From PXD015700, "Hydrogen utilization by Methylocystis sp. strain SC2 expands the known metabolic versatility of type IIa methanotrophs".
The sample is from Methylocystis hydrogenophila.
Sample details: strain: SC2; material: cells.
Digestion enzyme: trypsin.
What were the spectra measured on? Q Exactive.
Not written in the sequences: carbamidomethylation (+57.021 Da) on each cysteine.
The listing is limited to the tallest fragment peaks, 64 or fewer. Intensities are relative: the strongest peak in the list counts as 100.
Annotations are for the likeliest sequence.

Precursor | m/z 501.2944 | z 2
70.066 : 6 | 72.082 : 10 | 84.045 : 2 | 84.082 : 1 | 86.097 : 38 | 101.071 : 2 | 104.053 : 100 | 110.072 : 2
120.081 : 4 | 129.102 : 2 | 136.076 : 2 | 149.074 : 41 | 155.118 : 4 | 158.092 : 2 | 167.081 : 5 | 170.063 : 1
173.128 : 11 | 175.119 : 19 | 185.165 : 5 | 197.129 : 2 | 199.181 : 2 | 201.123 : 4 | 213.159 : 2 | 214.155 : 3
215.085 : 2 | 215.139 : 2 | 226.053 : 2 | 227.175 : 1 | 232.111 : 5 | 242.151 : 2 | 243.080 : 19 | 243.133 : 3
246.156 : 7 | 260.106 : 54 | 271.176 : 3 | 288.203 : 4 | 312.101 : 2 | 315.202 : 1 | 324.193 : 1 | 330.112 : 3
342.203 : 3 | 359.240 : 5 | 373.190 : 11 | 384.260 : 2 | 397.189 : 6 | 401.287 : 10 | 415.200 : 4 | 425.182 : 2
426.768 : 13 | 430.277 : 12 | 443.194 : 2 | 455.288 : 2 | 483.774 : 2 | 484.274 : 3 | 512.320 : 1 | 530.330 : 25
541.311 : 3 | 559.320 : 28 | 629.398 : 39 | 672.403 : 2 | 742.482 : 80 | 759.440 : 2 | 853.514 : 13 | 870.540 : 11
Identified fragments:
72.08 immonium V
84.05 immonium E-H2O
86.10 immonium L/I
101.07 immonium Q
104.05 immonium M
158.09 y1-NH3
175.12 y1
185.17 int LV-CO
199.18 int LI-CO
213.16 int LV
214.16 int QL-CO
215.14 int EL-CO
227.18 int LI
232.11 a2
242.15 int QL
243.08 b2-NH3
243.13 int EL
260.11 b2
271.18 y2-NH3
288.20 y2
315.20 y5++
324.19 int LVE-H2O
342.20 int LVE
373.19 b3
384.26 y3-NH3
401.29 y3
426.77 y7-H2O++
455.29 int LVEL
512.32 y4-H2O
530.33 y4
629.40 y5
742.48 y6
853.51 y7-NH3
870.54 y7
Sequence: MQLVELIR, 0.99
Modifications: none
Formula: C44H80N12O12S
Calculated monoisotopic mass: 1000.5739 Da
Bond coverage: 7 of 7
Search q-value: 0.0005
Neutral mass: 1000.574 Da